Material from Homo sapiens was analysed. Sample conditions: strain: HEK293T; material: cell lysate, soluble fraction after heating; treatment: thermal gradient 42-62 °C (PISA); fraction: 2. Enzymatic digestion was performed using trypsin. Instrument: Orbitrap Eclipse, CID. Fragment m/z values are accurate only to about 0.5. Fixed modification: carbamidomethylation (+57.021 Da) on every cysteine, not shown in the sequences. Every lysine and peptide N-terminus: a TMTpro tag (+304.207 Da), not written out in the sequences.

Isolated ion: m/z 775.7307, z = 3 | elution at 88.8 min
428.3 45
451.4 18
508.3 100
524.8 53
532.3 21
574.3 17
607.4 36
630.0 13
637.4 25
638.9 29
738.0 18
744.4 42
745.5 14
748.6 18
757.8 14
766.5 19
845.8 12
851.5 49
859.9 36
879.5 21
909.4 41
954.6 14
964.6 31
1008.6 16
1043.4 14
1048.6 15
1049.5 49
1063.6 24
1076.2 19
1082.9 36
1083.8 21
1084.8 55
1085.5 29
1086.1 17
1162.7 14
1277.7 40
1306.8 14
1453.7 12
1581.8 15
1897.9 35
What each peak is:
428.3: y3
1048.6: y9
524.8: y9^2+
738.0: y13^2+
954.6: y17^2+
851.5: b5
964.6: b6
1063.6: b7
532.3: b7^2+
1162.7: b8
1277.7: b9
1897.9: b15
1076.2: b17^2+
Suggested sequence: LASCDIVVDVGGEYDPRR
Match confidence: 90%
Elemental formula: C93[13C]7H162N26[15N]2O33S | Precursor mass error: -2.3 ppm | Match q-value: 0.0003 | Protein match: MYG1 exonuclease (MYG1, Q9HB07) | Protein positions: 85-102 | Precursor neutral mass: 2324.170 Da | Order not shown by the fragments: A2-D5, V10-D15, P16-R17